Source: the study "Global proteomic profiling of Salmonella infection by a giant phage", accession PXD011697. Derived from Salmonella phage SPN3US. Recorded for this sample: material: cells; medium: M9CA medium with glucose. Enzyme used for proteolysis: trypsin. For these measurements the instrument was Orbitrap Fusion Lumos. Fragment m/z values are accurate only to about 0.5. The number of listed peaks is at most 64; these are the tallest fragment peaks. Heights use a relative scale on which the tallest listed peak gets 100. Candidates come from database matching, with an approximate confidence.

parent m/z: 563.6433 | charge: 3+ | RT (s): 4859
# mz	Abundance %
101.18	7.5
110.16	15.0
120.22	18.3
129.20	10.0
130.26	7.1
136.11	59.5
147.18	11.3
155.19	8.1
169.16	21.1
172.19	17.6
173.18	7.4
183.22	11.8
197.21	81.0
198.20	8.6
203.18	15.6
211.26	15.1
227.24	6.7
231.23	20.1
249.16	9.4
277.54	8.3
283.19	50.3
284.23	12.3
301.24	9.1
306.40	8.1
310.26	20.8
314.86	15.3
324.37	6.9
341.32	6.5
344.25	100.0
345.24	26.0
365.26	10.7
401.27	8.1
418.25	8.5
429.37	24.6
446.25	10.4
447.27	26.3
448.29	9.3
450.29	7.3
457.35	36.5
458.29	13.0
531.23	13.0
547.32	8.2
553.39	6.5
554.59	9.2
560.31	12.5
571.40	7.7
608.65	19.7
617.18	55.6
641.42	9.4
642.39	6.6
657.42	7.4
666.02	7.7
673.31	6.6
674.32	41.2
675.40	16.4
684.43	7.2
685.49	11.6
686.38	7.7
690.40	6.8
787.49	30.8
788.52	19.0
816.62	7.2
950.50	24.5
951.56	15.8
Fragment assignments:
147.18: y1
310.26: y2
447.27: y3
560.31: y4
674.32: y5
787.49: y6
950.50: y7
617.18: y10(2+)
673.31: y11(2+)
197.21: b2
344.25: b3
457.35: b4
690.40: b12(2+)
657.42: y5-NH3
169.16: a2
429.37: a4 or y3-H2O
110.16: imm H
120.22: imm F
136.11: imm Y
448.29: y3 isotope
458.29: b4 isotope
675.40: y5 isotope
788.52: y6 isotope
951.56: y7 isotope
Shortlist: {"[Delta:H(2)C(2)]-IGFLPGQYINLHYK": 0.85}
Error: -0.3 ppm; Matched intensity: 60%; Bond coverage: 10 of 13; Order not shown by the fragments: I1-G2, P5-Q7